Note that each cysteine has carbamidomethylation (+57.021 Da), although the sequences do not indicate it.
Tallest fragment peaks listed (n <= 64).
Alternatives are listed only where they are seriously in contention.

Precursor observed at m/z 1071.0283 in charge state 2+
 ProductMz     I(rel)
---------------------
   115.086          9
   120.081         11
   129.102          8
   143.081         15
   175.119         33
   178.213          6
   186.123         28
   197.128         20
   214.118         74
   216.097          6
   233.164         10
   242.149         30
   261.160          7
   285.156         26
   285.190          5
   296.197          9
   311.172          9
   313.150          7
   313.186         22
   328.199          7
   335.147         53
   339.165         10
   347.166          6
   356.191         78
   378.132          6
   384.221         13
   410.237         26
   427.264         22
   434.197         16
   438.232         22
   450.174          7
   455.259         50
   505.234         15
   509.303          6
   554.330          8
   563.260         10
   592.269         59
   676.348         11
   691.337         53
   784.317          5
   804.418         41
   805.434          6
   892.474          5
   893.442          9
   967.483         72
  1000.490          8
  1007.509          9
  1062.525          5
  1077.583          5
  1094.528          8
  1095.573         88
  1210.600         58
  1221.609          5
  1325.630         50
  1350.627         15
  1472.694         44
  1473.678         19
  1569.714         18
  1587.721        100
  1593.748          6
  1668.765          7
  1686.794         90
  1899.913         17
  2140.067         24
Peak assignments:
175.12: y1
347.17: y3
434.20: y4
505.23: y5
592.27: y6
691.34: y7
804.42: y8
967.48: y9
1095.57: y10
1210.60: y11
1325.63: y12
1472.69: y13
1587.72: y14
1686.79: y15
893.44: y16^2
1899.91: y17
143.08: b2
242.15: b3
356.19: b4
455.26: b5
554.33: b6
1569.71: y14-H2O
1668.77: y15-H2O
339.17: b4-NH3
438.23: b5-NH3
115.09: a2
328.20: a4
427.26: a5
1062.53: precursor-NH3^2
186.12: internal VN-CO
214.12: internal VN
216.10: internal ASG
285.16: internal AVN
313.19: internal VNV
378.13: internal DFD
384.22: internal AVNV
120.08: immonium F
Peptide call: AAVNVVDFDDKYIVSASGDR
Confidence in the match: confident, 99%
PTMs: none
Elemental formula: C93H145N25O33
Monoisotopic mass: 2140.0437 Da
Precursor error: -0.8 ppm
Intensity explained: 80%
Bonds covered: 17 of 19
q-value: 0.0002
Precursor neutral mass: 2140.042 Da

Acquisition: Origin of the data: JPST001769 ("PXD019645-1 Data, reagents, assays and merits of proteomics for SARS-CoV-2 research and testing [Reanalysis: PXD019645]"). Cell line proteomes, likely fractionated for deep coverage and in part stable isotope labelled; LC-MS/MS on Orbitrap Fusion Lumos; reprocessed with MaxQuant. enzyme=trypsin. The experiment used Orbitrap Fusion Lumos as its mass spectrometer.